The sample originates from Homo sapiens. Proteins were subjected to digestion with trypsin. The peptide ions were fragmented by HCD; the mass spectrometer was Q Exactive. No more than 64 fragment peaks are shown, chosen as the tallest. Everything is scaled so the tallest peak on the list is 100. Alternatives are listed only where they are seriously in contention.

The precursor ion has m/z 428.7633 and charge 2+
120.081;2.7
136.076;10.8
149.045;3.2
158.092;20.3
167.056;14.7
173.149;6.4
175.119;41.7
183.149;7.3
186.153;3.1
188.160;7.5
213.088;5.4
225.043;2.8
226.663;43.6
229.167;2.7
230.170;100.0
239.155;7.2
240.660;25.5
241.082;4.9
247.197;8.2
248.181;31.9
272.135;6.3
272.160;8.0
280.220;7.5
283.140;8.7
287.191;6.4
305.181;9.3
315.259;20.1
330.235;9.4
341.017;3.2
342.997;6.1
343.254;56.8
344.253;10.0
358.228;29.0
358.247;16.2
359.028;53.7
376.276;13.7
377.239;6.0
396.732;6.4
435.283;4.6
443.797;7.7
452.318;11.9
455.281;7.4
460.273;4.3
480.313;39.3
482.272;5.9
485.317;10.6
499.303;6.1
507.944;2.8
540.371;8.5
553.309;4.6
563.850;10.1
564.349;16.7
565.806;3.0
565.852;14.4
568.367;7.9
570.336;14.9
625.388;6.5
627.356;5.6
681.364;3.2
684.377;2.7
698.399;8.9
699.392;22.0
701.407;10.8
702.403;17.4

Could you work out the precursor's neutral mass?
A neutral mass of 855.512 Da follows from (m/z − 1.00728) × 2.

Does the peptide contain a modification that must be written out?
Yes, modified as follows: a TMT 6/10/11-plex tag on the N-terminus.

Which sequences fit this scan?
(tmt)-GAPIGGR
Estimated probability: 99%
Alternatives: -

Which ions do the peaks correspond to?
{"158.092": "y_1-NH3", "175.119": "y_1", "230.170": "cleaved tag", "272.135": "y_3-NH3", "287.191": "b_1", "330.235": "a_2", "358.228": "b_2", "455.281": "b_3", "482.272": "y_5-NH3", "499.303": "y_5", "540.371": "a_4", "553.309": "y_6-NH3", "568.367": "b_4", "570.336": "y_6", "625.388": "b_5"}

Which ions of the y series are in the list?
y1, y5 and y6.

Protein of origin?
Chondroitin sulfate glucuronyltransferase (CHPF2, Q9P2E5), residues 657 to 663.

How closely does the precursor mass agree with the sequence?
The error is -1.0 ppm, given a calculated m/z of 428.7637.